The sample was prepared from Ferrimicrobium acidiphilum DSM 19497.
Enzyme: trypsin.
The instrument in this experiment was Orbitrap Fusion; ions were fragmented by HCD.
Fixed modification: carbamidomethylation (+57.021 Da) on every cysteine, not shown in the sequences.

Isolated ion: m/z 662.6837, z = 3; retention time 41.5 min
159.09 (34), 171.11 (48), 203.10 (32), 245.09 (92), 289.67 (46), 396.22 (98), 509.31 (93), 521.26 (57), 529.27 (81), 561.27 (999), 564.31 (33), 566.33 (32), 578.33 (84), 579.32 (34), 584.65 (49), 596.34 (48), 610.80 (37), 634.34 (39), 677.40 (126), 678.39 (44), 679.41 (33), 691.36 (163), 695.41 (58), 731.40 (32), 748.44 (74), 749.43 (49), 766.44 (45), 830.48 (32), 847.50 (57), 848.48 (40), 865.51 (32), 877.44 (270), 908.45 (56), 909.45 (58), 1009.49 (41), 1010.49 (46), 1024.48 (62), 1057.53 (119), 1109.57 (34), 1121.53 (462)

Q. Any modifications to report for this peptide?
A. Reportable modification: yes; oxidation on M11.

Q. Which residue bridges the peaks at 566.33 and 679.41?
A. The residue matching the gap of 113.08 is leucine or isoleucine (L/I), residue mass 113.08.

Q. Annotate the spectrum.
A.
521.26,y5
634.34,y6 +L
691.36,y7 +G
877.44,y8 +W
1024.48,y9 +M[Oxidation]
1121.53,y10 +P
561.27,y10²⁺
610.80,y11²⁺ +V
171.11,b2 +VA
566.33,b6
679.41,b7 +L
766.44,b8 +S
865.51,b9 +V
1057.53,y10-CH4SO
529.27,y10-CH4SO²⁺
748.44,b8-H2O
847.50,b9-H2O
848.48,b9-NH3
245.09,internal-PM[Oxidation]
396.22,internal-PALN
509.31,internal-PALNL
596.34,internal-PALNLS
159.09,immonium W

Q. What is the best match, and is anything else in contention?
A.
  VAPALNLSVPM[Oxidation]WGLSGTEK: 98%

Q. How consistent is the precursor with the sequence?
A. The error is 0.0 ppm relative to the theoretical m/z of 662.6837.